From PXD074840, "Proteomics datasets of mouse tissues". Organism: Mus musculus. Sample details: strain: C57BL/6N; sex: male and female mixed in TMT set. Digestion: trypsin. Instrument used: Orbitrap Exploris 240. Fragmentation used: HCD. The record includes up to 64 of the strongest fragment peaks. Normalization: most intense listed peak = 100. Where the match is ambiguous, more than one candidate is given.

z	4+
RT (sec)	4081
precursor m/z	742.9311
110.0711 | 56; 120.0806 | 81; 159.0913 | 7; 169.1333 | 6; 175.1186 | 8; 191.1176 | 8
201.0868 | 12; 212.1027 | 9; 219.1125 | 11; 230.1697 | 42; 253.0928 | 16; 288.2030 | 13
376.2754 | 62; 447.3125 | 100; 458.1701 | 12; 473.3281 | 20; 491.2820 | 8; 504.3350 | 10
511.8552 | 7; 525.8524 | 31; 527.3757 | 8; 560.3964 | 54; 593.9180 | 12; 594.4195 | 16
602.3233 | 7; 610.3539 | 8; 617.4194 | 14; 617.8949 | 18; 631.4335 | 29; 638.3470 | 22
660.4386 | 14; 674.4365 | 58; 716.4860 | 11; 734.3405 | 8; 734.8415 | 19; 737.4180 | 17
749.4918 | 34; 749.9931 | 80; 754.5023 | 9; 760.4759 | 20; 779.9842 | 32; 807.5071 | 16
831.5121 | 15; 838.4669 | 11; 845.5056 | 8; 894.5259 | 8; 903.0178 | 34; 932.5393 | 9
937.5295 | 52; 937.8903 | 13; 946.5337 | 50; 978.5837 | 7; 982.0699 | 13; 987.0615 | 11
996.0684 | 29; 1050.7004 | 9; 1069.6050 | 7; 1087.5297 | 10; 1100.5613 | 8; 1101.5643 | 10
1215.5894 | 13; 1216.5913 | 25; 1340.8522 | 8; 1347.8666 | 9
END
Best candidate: RILNK[TMT6plex]PVPSLPNMDSVFAEAIAK[TMT6plex]
Conf.: firm
Other contenders: none
PTMs: a TMT 6/10/11-plex tag on K5 and a TMT 6/10/11-plex tag on K23 | Molecular formula: C129[13C]8H228N32[15N]2O36S | Bond coverage: 14 of 22 | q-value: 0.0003 | From protein: Peroxisomal bifunctional enzyme (Ehhadh, Q9DBM2) | Residues: 195-217 | Measured neutral mass: 2967.695 Da | Order taken from the database: R1-V7, P8-S9, P11-N12
Fragment matches: [(120.0806, "F immonium"), (191.1176, "int(FA-CO)"), (201.0868, "int(AE)"), (212.1027, "int(PN)"), (219.1125, "int(FA)"), (230.1697, "whole tag"), (376.2754, "y1+"), (447.3125, "y2+"), (458.1701, "int(PNMD)"), (525.8524, "b7++"), (560.3964, "y3+"), (617.8949, "b9++"), (631.4335, "y4+"), (674.4365, "b10++"), (760.4759, "y5+"), (779.9842, "b12++"), (831.5121, "y6+"), (845.5056, "b13++"), (903.0178, "b14++"), (937.5295, "b15-H2O++"), (946.5337, "b15++"), (978.5837, "y7+"), (987.0615, "b16-H2O++"), (996.0684, "b16++"), (1050.7004, "b7+"), (1069.6050, "b17++"), (1347.8666, "b10+")]